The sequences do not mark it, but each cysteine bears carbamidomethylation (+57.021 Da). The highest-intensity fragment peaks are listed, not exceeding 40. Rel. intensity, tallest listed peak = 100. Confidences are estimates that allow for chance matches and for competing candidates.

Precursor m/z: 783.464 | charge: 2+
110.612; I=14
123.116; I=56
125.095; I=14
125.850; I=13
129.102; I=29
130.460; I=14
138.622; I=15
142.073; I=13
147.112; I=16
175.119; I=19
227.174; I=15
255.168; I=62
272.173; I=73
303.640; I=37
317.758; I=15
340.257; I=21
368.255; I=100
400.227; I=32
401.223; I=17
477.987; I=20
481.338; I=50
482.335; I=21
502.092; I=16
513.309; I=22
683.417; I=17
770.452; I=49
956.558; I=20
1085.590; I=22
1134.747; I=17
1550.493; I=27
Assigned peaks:
175.119	y1
227.174	a2
255.168	b2
272.173	y2
340.257	a3
368.255	b3
400.227	y3
481.338	b4
513.309	y4
683.417	y6
770.452	y7
956.558	y9
1085.590	y10
Rank 1: (fo)-LLLLESVSGLLQPR
Match confidence: fairly high, 90%
PTMs: formylation on the N-terminus
Molecular formula: C71H124N18O21
Intensity explained: 59%
Bonds covered: 10 of 13
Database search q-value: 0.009
Species: Homo sapiens
Observed mass: 1564.913 Da

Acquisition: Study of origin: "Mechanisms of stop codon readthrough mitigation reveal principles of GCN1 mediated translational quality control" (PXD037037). Organisms in this study: Caenorhabditis elegans and Homo sapiens. Digestion of the proteins employed trypsin. Acquired on Q Exactive HF with HCD.